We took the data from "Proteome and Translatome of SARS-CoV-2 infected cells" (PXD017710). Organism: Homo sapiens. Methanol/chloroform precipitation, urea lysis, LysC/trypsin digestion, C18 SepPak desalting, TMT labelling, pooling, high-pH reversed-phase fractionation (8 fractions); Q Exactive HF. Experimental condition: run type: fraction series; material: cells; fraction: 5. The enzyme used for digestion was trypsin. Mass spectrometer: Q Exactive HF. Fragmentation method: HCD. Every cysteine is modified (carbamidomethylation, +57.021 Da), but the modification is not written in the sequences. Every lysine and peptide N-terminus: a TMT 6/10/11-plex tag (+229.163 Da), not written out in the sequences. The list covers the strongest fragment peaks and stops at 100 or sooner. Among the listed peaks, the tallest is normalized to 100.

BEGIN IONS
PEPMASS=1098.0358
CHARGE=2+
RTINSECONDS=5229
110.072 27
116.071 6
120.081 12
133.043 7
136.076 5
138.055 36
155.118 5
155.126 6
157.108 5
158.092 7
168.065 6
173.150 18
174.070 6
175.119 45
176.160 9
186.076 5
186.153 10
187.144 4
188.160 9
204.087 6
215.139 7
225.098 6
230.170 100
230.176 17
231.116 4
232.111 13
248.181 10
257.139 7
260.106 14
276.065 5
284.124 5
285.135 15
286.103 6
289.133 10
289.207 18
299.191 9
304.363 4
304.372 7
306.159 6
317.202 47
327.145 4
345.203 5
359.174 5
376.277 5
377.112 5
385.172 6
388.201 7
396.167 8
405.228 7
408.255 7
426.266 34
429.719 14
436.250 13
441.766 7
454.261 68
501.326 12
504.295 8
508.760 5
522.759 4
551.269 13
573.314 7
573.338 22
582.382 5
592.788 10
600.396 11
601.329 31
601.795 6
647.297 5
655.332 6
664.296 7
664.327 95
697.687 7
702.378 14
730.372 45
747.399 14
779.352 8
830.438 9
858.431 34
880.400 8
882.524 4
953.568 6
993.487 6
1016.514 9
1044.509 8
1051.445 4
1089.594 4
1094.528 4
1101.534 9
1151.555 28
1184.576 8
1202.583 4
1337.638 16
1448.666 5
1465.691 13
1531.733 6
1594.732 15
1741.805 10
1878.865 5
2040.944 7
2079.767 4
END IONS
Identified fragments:
175.12	y1+
306.16	y2+
405.23	y3+
504.30	y4+
664.33	y5+
779.35	y6+
880.40	y7+
993.49	y8+
1094.53	y9+
1151.56	y10+
1337.64	y11+
1465.69	y12+
1594.73	y13+
1741.81	y14+
1878.87	y15+
317.20	b1+
454.26	b2+
601.33	b3+
730.37	b4+
858.43	b5+
1044.51	b6+
1101.53	b7+
1202.58	b8+
601.80	b8++
1531.73	b11+
157.11	y1-H2O+
158.09	y1-NH3+
289.13	y2-NH3+
388.20	y3-NH3+
647.30	y5-NH3+
1448.67	y12-NH3+
436.25	b2-H2O+
1184.58	b8-H2O+
592.79	b8-H2O++
289.21	a1+
426.27	a2+
573.34	a3+
702.38	a4+
830.44	a5+
1016.51	a6+
187.14	int. TL-CO
215.14	int. TL
231.12	int. VM
232.11	int. CV-CO
257.14	int. HF-CO
260.11	int. CV
276.07	int. DC
285.14	int. HF
359.17	int. CVV
377.11	int. TDC
110.07	imm. H
120.08	imm. F
133.04	imm. C(cam)
230.17	whole tag
Possible peptides:
1. SHFEQWGTLTDCVVMR (99%)
Calculated monoisotopic mass: 2194.0502 Da
Precursor mass error: +3.1 ppm
Share of listed intensity explained: 72%
Cleavages seen: 15 of 15
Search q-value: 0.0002
Measured neutral mass: 2194.057 Da
Order not shown by the fragments: none